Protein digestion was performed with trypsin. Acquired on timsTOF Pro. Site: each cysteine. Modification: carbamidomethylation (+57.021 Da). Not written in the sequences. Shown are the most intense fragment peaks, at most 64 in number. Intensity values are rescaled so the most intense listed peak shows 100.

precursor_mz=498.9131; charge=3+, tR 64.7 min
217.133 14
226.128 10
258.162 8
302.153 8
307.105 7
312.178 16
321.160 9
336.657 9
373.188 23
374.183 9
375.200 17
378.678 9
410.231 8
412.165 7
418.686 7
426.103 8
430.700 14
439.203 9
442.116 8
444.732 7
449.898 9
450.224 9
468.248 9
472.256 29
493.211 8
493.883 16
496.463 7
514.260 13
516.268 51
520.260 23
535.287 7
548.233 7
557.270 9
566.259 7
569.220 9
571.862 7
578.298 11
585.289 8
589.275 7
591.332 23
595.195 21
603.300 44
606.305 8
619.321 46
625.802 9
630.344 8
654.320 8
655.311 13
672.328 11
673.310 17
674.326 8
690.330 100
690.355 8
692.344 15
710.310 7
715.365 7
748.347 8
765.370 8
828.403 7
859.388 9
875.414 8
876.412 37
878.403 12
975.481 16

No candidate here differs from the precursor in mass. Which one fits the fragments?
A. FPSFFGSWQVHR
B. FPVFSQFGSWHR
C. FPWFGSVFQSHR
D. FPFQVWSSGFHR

Select D (FPFQVWSSGFHR). The counts of b and y ions that match are 3 for A, 5 for B, 3 for C and 11 for D.

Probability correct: 99%
Annotated peaks: 217.133 [a2] | 302.153 [y5^2] | 312.178 [y2] | 373.188 [internal PFQ] | 374.183 [b3-H2O] | 375.200 [internal FQV] | 472.256 [internal PFQV] | 516.268 [y4] | 520.260 [b4] | 585.289 [y5-H2O] | 591.332 [a5] | 603.300 [y5] | 619.321 [b5] | 625.802 [y10^2] | 672.328 [y6-H2O] | 673.310 [y6-NH3] | 674.326 [y11^2] | 690.330 [y6] | 859.388 [y7-NH3] | 875.414 [b7-NH3] | 876.412 [y7] | 975.481 [y8]